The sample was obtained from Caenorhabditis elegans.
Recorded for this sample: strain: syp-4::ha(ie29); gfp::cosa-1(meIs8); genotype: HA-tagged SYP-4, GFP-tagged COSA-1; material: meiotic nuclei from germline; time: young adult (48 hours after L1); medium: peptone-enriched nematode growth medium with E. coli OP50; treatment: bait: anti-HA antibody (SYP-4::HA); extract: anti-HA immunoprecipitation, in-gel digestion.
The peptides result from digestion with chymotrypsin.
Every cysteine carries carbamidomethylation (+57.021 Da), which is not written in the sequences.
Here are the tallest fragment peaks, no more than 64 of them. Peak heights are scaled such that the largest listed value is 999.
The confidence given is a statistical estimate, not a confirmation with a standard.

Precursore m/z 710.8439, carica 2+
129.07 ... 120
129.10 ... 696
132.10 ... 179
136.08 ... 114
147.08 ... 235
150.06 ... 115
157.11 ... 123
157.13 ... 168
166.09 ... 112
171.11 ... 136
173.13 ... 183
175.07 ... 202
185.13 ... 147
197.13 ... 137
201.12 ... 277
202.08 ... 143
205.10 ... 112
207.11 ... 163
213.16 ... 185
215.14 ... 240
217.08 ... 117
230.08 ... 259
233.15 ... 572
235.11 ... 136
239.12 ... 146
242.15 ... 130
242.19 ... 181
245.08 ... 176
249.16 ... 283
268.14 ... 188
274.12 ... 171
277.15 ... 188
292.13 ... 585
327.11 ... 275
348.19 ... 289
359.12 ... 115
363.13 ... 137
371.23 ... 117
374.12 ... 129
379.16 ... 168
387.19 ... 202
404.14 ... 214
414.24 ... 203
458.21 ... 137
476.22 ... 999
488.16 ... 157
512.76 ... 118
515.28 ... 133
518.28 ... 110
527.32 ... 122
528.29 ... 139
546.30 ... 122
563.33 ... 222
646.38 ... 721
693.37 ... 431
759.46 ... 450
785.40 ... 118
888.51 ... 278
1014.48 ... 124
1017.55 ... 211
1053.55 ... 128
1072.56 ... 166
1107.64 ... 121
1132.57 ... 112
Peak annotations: 132.10 y1 +L; 233.15 y2 +T; 518.28 y5 +LGD; 646.38 y6 +K; 759.46 y7 +L; 888.51 y8 +E; 1017.55 y9 +E; 1132.57 y10 +D; 175.07 b2 +SS; 404.14 b4 +ND; 215.14 y2-18; 387.19 y4-18; 371.23 y7-18^2; 147.08 a2; 359.12 int(NDE); 374.12 int(DEE); 414.24 int(KLGD); 488.16 int(NDEE)
Matches:
* SSNDEELKLGDTL 0.99
Modifications: none
Elemental formula: C58H97N15O26
Calculated mass: 1419.6729 Da
Error: +0.2 ppm
Matched intensity: 32%
Cleavages seen: 9 of 12
Source protein: PX domain-containing protein (snx-6, D9PTP5)
Taxon: Caenorhabditis elegans
Neutral mass: 1419.673 Da
Specificity: one end was not made by the enzyme